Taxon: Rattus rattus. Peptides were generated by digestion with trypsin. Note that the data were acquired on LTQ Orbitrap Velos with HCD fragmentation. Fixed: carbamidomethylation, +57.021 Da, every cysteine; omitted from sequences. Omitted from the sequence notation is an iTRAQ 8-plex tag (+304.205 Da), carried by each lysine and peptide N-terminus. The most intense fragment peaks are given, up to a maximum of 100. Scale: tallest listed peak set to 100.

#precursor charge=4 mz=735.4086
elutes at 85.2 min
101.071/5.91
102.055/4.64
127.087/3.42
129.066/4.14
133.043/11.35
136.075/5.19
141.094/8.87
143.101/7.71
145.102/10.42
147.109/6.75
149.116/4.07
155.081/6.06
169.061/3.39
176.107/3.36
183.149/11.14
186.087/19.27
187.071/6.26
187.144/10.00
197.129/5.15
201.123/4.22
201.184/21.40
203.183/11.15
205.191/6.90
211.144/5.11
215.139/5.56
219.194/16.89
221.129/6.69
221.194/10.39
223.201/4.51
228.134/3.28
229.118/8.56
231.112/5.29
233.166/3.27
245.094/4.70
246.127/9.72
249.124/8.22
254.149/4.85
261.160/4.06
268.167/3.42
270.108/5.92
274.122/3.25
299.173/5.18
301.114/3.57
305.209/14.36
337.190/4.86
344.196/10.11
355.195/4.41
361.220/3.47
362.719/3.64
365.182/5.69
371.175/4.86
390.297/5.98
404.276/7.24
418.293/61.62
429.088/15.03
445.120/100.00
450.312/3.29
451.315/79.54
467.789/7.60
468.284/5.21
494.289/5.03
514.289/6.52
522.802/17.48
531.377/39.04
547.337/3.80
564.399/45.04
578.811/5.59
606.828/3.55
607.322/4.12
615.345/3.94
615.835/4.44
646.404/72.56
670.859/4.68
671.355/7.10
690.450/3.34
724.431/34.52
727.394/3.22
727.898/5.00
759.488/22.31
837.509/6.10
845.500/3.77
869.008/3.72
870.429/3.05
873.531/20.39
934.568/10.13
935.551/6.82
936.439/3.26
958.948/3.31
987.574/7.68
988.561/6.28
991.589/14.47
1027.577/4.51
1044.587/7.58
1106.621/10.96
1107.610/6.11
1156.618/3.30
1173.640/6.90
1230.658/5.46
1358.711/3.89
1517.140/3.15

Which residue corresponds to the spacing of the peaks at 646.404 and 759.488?
A gap of 113.084 fits leucine or isoleucine (L/I), residue mass 113.084.

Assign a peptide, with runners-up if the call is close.
LIDLNNGEGQIFTIDGPLCLK (prob. 99%)

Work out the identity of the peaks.
451.315 [y1], 564.399 [y2], 724.431 [y3], 362.719 [y3(2+)], 837.509 [y4], 934.568 [y5], 467.789 [y5(2+)], 991.589 [y6], 1106.621 [y7], 418.293 [b1], 531.377 [b2], 646.404 [b3], 759.488 [b4], 873.531 [b5], 987.574 [b6], 1044.587 [b7], 1173.640 [b8], 1230.658 [b9], 1358.711 [b10], 1027.577 [b7-NH3], 1156.618 [b8-NH3], 390.297 [a1], 127.087 [internal-GP-CO], 155.081 [internal-GP], 169.061 [internal-GE-H2O], 183.149 [internal-PL-CO], 186.087 [internal-GQ], 187.071 [internal-GE], 187.144 [internal-TI-CO], 197.129 [internal-TI-H2O], 201.123 [internal-ID-CO], 211.144 [internal-PL], 215.139 [internal-TI], 221.129 [internal-FT-CO], 228.134 [internal-LN], 229.118 [internal-ID], 231.112 [internal-FT-H2O], 233.166 [internal-IF-CO], 246.127 [internal-LC-CO], 249.124 [internal-FT], 261.160 [internal-IF], 268.167 [internal-GPL], 270.108 [internal-DGP], 274.122 [internal-LC], 299.173 [internal-GQI], 301.114 [internal-NGE], 371.175 [internal-PLC], 101.071 [imm(Q)], 102.055 [imm(E)], 133.043 [imm(C(cam))], 305.209 [intact tag], 468.284 [y5(2+) 13C], 988.561 [b6 13C], 1107.610 [y7 13C]

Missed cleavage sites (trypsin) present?
None.

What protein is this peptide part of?
Integrator complex subunit 14 (Ints14, Q66H58, Rattus norvegicus), residues 175 to 195.